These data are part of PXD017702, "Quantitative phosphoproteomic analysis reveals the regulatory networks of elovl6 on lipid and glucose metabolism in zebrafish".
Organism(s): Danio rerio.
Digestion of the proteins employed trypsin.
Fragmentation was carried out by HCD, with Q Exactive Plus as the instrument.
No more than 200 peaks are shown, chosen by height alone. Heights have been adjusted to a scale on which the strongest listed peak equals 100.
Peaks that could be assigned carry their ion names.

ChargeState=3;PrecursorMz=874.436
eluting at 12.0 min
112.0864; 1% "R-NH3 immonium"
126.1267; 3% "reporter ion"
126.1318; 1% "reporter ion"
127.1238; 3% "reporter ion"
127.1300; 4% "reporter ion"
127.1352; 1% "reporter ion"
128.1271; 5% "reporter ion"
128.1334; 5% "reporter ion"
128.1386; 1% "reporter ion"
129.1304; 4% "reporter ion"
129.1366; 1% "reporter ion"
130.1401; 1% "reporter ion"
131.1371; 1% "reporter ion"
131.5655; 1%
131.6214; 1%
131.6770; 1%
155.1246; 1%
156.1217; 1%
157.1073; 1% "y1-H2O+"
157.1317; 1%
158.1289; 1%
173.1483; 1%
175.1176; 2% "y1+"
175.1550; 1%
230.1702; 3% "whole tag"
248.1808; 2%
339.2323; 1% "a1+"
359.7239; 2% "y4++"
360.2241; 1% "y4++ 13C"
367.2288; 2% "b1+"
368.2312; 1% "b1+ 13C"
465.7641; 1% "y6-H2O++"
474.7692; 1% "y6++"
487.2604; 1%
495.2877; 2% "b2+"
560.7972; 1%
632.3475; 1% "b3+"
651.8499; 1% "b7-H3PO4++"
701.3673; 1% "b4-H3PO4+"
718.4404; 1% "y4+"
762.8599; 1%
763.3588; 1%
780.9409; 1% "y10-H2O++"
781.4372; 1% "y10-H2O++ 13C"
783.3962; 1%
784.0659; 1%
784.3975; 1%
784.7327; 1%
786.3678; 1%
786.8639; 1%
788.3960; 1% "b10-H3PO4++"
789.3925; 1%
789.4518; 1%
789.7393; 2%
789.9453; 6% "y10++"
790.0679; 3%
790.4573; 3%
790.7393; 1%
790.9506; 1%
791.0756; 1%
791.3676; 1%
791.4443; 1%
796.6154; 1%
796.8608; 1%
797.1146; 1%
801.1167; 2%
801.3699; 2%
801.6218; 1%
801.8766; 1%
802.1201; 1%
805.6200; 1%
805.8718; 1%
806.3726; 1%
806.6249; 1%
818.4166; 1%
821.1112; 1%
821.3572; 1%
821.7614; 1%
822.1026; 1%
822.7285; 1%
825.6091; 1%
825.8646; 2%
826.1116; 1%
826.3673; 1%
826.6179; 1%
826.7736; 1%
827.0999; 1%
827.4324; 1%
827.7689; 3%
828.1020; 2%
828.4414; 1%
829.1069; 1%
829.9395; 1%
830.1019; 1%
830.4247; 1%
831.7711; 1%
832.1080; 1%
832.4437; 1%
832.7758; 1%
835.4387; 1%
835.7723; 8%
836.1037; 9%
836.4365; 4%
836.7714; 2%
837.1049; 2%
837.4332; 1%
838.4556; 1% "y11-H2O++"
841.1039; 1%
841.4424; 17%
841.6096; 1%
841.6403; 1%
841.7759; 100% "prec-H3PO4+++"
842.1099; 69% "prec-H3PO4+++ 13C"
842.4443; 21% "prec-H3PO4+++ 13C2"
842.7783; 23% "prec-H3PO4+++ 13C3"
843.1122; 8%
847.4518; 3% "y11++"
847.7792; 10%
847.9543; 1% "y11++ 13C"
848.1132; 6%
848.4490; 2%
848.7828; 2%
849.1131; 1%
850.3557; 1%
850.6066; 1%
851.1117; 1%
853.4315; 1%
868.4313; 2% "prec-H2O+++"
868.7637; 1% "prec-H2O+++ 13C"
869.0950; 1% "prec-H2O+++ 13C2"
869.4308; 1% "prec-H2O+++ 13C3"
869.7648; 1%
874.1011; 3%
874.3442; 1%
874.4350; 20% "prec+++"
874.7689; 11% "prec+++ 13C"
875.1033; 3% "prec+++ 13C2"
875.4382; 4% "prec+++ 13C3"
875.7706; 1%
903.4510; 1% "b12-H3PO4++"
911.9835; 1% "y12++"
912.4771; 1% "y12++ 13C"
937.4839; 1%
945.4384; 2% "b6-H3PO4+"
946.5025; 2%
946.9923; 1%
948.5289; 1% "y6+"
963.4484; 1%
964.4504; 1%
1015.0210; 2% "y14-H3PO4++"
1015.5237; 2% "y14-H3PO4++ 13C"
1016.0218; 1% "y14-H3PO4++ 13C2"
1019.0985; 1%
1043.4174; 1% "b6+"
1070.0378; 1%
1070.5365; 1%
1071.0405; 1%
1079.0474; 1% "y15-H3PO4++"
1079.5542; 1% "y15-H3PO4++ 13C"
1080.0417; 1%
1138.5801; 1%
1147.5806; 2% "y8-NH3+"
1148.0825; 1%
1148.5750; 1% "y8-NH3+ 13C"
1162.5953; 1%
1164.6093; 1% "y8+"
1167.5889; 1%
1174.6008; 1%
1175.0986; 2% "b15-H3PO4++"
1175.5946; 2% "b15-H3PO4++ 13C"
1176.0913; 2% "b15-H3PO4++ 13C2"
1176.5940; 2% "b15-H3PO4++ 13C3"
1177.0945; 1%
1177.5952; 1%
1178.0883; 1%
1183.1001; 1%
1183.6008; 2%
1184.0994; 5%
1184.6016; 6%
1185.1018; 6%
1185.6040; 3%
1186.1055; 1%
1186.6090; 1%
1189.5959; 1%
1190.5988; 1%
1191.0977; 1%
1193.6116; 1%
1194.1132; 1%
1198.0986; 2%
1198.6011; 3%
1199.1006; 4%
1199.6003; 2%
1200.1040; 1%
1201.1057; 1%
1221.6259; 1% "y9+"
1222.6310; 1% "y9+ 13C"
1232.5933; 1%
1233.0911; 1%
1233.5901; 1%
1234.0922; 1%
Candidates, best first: {"[+229.1629]-HQHS[+79.9663]EDK[+229.1629]GSETEGK[+229.1629]ER": 0.99}
Modifications: a TMT 6/10/11-plex tag on the N-terminus, phosphorylation on S4, a TMT 6/10/11-plex tag on K7 and a TMT 6/10/11-plex tag on K14
Bond coverage: 11 of 15
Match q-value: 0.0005
Species: Danio rerio
Precursor neutral mass: 2620.286 Da
Order not fixed by the main ion series: S9-E10, T11-E12, G13-E15